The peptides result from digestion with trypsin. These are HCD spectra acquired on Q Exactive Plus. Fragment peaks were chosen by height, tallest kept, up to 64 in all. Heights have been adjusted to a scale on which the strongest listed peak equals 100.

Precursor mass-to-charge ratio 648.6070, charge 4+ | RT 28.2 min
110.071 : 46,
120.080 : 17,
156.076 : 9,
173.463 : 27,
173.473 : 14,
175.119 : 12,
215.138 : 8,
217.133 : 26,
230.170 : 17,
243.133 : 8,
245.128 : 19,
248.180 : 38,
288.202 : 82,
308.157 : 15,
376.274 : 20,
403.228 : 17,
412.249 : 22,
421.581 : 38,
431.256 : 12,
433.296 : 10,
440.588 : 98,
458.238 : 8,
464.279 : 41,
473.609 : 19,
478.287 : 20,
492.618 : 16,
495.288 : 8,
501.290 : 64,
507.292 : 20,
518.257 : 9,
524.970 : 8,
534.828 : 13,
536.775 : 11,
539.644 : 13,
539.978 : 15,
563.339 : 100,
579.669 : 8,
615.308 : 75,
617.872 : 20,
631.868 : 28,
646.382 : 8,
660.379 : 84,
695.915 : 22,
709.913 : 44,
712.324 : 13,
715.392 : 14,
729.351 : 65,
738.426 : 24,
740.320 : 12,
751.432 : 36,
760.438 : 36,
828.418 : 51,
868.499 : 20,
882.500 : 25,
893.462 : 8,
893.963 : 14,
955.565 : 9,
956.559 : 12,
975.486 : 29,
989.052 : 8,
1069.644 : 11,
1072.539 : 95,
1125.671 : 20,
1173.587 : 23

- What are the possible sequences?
  (tmt)-RGWIVNLGHGVTPFVNPDDLR (prob. 0.99)

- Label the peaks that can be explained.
  m/z 175.119: y1
m/z 288.202: y2
m/z 403.228: y3
m/z 518.257: y4
m/z 615.308: y5
m/z 308.157: y5 2+
m/z 729.351: y6
m/z 828.418: y7
m/z 975.486: y8
m/z 1072.539: y9
m/z 536.775: y9 2+
m/z 1173.587: y10
m/z 955.565: b6
m/z 478.287: b6 2+
m/z 534.828: b7 2+
m/z 1125.671: b8
m/z 563.339: b8 2+
m/z 631.868: b9 2+
m/z 421.581: b9 3+
m/z 660.379: b10 2+
m/z 440.588: b10 3+
m/z 709.913: b11 2+
m/z 473.609: b11 3+
m/z 760.438: b12 2+
m/z 507.292: b12 3+
m/z 539.644: b13 3+
m/z 882.500: b14 2+
m/z 989.052: b16 2+
m/z 712.324: y6-NH3
m/z 751.432: b12-H2O 2+
m/z 217.133: int(PF-CO)
m/z 245.128: int(PF)
m/z 458.238: int(PFVN)
m/z 110.071: imm H
m/z 120.080: imm F
m/z 230.170: cleaved tag
m/z 539.978: b13 3+ iso1

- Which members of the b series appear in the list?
  b6, b7, b8, b9, b10, b11, b12, b13, b14 and b16.

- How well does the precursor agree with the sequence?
  Calc. m/z 648.6066, error +0.7 ppm.